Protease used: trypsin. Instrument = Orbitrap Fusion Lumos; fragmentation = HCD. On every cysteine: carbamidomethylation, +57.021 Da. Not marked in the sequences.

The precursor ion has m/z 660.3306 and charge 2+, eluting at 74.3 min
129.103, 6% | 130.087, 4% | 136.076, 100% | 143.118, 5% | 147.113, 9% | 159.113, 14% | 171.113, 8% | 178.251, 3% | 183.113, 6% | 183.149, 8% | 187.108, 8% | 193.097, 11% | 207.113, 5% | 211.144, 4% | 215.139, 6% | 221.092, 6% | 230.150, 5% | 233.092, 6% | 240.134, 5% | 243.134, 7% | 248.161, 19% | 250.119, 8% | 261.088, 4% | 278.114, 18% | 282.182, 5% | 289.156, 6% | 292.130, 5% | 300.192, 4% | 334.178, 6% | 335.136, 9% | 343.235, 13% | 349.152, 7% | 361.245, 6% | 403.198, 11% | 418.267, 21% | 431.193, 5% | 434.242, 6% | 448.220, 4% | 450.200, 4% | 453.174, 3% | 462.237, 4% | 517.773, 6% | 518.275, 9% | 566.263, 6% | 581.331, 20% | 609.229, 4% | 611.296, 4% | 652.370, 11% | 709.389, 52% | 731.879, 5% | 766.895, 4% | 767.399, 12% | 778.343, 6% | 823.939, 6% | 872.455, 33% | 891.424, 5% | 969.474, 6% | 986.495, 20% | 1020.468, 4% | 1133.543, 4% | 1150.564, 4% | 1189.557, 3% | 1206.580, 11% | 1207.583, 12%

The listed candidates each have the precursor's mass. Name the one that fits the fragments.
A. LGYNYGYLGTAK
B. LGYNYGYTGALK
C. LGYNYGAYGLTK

Candidate C. Totals of matched b and y ions: 9 for A, 9 for B and 13 for C.

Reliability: fairly high
Labelled peaks: [(129.103, "y1-H2O+"), (130.087, "y1-NH3+"), (136.076, "immonium Y"), (143.118, "a2+"), (147.113, "y1+"), (171.113, "b2+"), (193.097, "internal GY-CO"), (215.139, "internal LT"), (221.092, "internal GY"), (230.150, "y2-H2O+"), (248.161, "y2+"), (250.119, "internal YN-CO"), (278.114, "internal YN"), (292.130, "internal YGA"), (334.178, "b3+"), (335.136, "internal GYN"), (343.235, "y3-H2O+"), (349.152, "internal GAYG"), (361.245, "y3+"), (418.267, "y4+"), (431.193, "b4-NH3+"), (448.220, "b4+"), (581.331, "y5+"), (652.370, "y6+"), (709.389, "y7+"), (872.455, "y8+"), (969.474, "y9-NH3+"), (986.495, "y9+"), (1189.557, "y11-NH3+"), (1206.580, "y11+"), (1207.583, "y11+ isotope")]